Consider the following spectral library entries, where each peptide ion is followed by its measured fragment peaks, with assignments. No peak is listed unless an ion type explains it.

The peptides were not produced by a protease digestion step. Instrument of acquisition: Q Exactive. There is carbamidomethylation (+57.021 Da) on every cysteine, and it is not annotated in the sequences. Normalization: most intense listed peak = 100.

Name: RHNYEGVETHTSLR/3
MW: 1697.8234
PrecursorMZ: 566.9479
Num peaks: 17
175.1192 54 y(1)
271.1773 13 y(2)-17
286.1410 14 b(4)(2+)
294.1677 10 b(2)
307.1745 20 y(5)(2+)
348.6919 10 y(6)-18(2+)
357.6995 11 y(6)(2+)
375.2356 22 y(3)
408.2083 13 b(3)
476.2831 100 y(4)
595.3287 15 y(5)-18
613.3424 58 y(5)
700.3148 15 b(5)
714.3900 44 y(6)
757.3378 44 b(6)
825.4178 15 y(7)-18
843.4319 43 y(7)
Reliability: almost certain, 99%